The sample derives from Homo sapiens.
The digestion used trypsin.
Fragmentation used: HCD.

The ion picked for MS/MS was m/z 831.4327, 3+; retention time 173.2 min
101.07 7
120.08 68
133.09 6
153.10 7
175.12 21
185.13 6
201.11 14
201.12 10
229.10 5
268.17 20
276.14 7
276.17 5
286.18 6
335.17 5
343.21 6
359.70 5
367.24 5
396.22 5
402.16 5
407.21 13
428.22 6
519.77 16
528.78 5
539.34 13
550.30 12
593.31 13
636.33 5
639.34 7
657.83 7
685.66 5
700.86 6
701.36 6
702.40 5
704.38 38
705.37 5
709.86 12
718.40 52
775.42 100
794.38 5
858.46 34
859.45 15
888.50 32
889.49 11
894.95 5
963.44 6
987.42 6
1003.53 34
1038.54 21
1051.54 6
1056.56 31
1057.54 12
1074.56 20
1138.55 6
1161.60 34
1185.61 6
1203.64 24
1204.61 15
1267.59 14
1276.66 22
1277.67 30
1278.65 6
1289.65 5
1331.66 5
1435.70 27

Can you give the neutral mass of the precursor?
The calculation (m/z − 1.00728) × 3 returns 2491.276 Da.

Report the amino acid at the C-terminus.
R (arginine).

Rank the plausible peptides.
IPGAGPGPGPGPTFQSADLGPTLMTR
Probability correct: 90%
Other possibilities: PIGAGPGPGPGPTFQSADLGPTLMTR, probability 5%
The order of two neighbouring residues is in doubt.

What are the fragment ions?
mz,ion
175.12,y1
276.17,y2
407.21,y3
718.40,y6
359.70,y6²⁺
775.42,y7
888.50,y8
1003.53,y9
1074.56,y10
1161.60,y11
1289.65,y12
894.95,y17²⁺
268.17,b3
396.22,b5
550.30,b7
704.38,b9
858.46,b11
1056.56,b13
1203.64,b14
1331.66,b15
701.36,y6-NH3
1057.54,y10-NH3
528.78,y10-H2O²⁺
636.33,y12-H2O²⁺
709.86,y13-H2O²⁺
1038.54,b13-H2O
1185.61,b14-H2O
276.14,internal FQ
402.16,internal QSAD
101.07,imm. Q
120.08,imm. F

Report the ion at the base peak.
m/z 775.42 is assigned as y7, that is, the last 7 residues (GPTLMTR), charge 1+.

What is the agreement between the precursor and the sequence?
The m/z should be 831.4249 in theory, so the error is +9.4 ppm.

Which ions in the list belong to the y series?
y1, y2, y3, y6, y7, y8, y9, y10, y11, y12 and y17.